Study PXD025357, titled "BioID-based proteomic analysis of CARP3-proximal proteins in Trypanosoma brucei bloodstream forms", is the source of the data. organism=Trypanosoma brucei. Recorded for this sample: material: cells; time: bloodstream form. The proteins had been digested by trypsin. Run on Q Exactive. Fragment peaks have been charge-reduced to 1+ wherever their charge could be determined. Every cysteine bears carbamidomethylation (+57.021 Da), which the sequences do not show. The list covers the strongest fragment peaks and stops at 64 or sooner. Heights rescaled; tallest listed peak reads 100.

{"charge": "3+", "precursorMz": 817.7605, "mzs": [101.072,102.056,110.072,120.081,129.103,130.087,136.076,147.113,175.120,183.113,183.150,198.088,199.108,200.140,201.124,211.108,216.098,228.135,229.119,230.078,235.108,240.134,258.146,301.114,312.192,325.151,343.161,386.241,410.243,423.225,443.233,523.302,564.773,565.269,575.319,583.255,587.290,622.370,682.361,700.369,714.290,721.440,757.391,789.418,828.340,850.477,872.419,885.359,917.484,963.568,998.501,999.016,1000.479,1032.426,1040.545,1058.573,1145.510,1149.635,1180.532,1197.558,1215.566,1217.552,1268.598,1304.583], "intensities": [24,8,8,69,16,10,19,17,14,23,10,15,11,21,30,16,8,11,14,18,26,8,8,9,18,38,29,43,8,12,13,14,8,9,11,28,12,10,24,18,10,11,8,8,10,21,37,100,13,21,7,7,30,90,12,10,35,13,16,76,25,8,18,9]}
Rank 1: EVNISNDGATIM(+15.99)NLLEVVHPAAK
ID confidence: probable
Theoretical neutral mass: 2450.2475 Da; Taxon: Trypanosoma brucei; Measured neutral mass: 2450.260 Da; Order not shown by the fragments: E1-V2, S5-L14, P20-A22
Ions assigned: a1 = 102.056 | imm H = 110.072 | y1-H2O = 129.103 | y1-NH3 = 130.087 | y1 = 147.113 | y2-H2O = 200.140 | a2 = 201.124 | b2-H2O = 211.108 | b2 = 229.119 | int. PAA = 240.134 | b3-H2O = 325.151 | b3 = 343.161 | y4 = 386.241 | y5 = 523.302 | y6 = 622.370 | y7 = 721.440 | y8 = 850.477 | y9 = 963.568 | y19 2+ = 998.501